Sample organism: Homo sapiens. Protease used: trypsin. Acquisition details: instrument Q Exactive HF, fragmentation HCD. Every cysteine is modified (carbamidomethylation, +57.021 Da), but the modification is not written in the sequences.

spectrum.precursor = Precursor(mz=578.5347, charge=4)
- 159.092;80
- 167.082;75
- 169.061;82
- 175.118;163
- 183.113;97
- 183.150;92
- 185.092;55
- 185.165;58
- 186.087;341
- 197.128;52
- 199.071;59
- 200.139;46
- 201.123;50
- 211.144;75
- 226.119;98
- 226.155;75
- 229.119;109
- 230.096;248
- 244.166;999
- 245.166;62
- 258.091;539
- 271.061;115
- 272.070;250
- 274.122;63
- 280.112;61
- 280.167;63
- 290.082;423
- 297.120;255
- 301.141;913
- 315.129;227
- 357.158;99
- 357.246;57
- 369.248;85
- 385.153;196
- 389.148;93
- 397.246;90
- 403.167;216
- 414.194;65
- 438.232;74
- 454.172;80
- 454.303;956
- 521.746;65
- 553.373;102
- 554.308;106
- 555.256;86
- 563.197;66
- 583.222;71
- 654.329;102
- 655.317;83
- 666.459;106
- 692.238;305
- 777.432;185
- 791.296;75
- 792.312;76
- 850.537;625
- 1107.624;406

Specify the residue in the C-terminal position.
It is lysine (K).

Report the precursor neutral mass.
2310.110 Da [(m/z − 1.00728) × 4].

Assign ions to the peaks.
ion	m/z
y2	244.166
y3	357.246
y4	454.303
y5	553.373
y6	666.459
y8	850.537
y10	1107.624
y10++	554.308
b2	290.082
b3	403.167
b4	563.197
b5	692.238
b6	791.296
y2-H2O	226.155
b2-H2O	272.070
b3-H2O	385.153
int. PS-H2O	167.082
int. SL-H2O	183.113
int. PL-CO	183.150
int. PS	185.092
int. GQ	186.087
int. VP	197.128
int. SL	201.123
int. PL	211.144
int. EV	229.119
int. PC-CO	230.096
int. PC	258.091
int. CI	274.122
int. EGQ-H2O	297.120
int. EGQ	315.129
int. VPC	357.158
int. CEV	389.148
int. PSLV	397.246
int. PCPSL	555.256
int. PCPSLV	654.329

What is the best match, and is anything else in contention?
ECICEVEGQVPCPSLVPLPK
Reliability: very strong

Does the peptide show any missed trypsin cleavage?
No missed sites.

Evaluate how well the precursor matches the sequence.
Theoretical m/z = 578.5337, thus error = +1.7 ppm.